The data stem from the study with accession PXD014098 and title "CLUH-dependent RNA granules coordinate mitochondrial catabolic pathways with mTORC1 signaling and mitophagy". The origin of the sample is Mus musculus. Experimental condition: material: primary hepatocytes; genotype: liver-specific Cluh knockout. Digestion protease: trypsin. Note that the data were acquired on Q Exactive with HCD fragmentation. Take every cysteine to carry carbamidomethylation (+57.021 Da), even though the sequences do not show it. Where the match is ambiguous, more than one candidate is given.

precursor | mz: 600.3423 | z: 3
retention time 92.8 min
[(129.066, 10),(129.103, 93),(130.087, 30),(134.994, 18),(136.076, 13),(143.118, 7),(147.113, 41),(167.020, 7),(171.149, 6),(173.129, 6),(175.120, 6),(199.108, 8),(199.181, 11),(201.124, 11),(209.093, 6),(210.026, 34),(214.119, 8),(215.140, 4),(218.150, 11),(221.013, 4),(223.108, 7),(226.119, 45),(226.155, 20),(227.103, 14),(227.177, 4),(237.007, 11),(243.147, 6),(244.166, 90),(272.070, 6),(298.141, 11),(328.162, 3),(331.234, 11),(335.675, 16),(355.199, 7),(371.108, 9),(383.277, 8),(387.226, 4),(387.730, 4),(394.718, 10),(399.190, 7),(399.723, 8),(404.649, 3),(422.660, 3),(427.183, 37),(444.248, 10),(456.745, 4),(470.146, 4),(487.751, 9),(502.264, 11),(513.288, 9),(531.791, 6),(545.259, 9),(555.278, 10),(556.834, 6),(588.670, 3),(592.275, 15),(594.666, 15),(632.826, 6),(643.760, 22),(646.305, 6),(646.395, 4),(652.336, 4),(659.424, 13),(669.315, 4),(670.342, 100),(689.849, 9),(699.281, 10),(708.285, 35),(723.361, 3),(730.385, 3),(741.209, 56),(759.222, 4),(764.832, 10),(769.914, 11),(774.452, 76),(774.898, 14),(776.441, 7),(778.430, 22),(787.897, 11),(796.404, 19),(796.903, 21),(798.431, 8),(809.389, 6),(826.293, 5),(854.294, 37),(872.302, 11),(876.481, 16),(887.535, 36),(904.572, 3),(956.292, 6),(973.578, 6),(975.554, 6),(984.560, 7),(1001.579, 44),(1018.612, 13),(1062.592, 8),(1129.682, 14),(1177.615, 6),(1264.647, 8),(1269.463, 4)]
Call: LLRIYDLNKPEAEPK (confidence 0.99)
Chemical formula: C82H135N21O24; Theoretical neutral mass: 1797.9989 Da; Error: +3.4 ppm; Explained intensity: 54%; Backbone bonds with an ion: 11 of 14; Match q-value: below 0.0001; Protein: Serine-threonine kinase receptor-associated protein (Strap, Q9Z1Z2); Protein positions: 123-137; Species: Mus musculus; Measured neutral mass: 1798.005 Da
What each peak is: y6 (670.342) | y1-18 (129.103) | y2 (244.166) | b6 (774.452) | b8 (1001.579) | y1 (147.113) | int(PEAE) (427.183) | b7 (887.535) | y1-17 (130.087) | b13^2+ (778.430) | y2-18 (226.155) | y6^2+ (335.675) | precursor-17^3+ (594.666) | int(PE) (227.103) | b9 (1129.682) | b5 (659.424) | immonium Y (136.076) | int(PEA) (298.141) | b13-17^2+ (769.914) | a2 (199.181) | y4 (444.248) | y5-18 (555.278) | y9^2+ (513.288) | b3 (383.277) | y7 (798.431) | int(PE-28) (199.108) | y7^2+ (399.723) | y3-18 (355.199) | b8-17 (984.560) | b9-17^2+ (556.834) | int(PE-18) (209.093) | int(NK) (243.147) | b6^2+ (387.730) | b2 (227.177) | y11^2+ (652.336) | y8^2+ (456.745)